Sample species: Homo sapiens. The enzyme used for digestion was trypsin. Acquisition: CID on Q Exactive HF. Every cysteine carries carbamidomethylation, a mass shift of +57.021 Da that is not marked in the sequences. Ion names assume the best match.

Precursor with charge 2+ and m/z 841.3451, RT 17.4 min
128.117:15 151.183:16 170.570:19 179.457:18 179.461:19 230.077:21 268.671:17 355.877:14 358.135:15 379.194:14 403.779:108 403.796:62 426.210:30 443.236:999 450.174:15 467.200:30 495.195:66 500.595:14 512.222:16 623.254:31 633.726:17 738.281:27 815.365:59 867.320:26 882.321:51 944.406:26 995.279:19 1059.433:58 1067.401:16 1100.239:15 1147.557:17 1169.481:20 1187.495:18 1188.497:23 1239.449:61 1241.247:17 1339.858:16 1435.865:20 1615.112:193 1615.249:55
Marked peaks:
443.236 → y4
495.195 → b4
1239.449 → b11
815.365 → y8
1059.433 → y10
623.254 → b5
426.210 → y4-NH3
467.200 → a4
738.281 → b6
867.320 → b7
944.406 → y9
1188.497 → y11 13C
230.077 → b2
1169.481 → y11-H2O
1187.495 → y11
1067.401 → b9
358.135 → b3
Ranked matches:
- DNQHQDEAEGDPGNR (99%)
Chemical formula: C64H96N24O30 | Calculated monoisotopic mass: 1680.6724 Da | Mass error: +1.9 ppm | Intensity explained: 67% | Backbone bonds with an ion: 8 of 14 | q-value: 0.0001 | Protein match: Golgi integral membrane protein 4 (GOLIM4, O00461) | Residues: 509-523 | Protein's organism: Homo sapiens | Neutral mass: 1680.676 Da | Stretches of unproven order: D1-N2, A8-E9, G10-D11, P12-R15